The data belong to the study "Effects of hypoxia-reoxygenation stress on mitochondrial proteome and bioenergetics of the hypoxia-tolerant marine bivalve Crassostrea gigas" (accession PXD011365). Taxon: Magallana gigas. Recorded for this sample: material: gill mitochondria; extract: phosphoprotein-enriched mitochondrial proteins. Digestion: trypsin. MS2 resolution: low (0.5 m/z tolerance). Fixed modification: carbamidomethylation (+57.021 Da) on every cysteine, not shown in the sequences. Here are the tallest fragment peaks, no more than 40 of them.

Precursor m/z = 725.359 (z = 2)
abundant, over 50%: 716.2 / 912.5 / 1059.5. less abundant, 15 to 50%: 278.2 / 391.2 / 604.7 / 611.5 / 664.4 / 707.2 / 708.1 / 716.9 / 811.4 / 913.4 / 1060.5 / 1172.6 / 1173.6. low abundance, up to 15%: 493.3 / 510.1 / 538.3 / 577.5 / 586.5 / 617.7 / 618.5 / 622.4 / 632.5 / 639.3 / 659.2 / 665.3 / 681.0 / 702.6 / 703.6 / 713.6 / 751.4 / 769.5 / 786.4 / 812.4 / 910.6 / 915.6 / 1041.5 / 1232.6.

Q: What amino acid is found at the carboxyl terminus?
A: Lysine [K].

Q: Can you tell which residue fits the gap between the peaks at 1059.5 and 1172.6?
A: The interval measures 113.1 and matches leucine or isoleucine (L/I), residue mass 113.1.

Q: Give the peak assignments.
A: 278.2 = b2 | 391.2 = b3 | 538.3 = b4 | 577.5 = y5 | 611.5 = a5 | 622.4 = b5-NH3 | 639.3 = b5 | 664.4 = y6 | 665.3 = y6 M+1 | 716.2 = precursor-H2O²⁺ | 769.5 = b6-NH3 | 786.4 = b6 | 811.4 = y7 | 812.4 = y7 M+1 | 912.5 = y8 | 913.4 = y8 M+1 | 1041.5 = y9-H2O | 1059.5 = y9 | 1060.5 = y9 M+1 | 1172.6 = y10 | 1173.6 = y10 M+1 | 1232.6 = b10

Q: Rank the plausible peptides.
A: YNIFTFSDMIAK 0.99

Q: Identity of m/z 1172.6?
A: You are looking at y10 at m/z 1172.6, which corresponds to the last 10 residues (IFTFSDMIAK), charge 1+.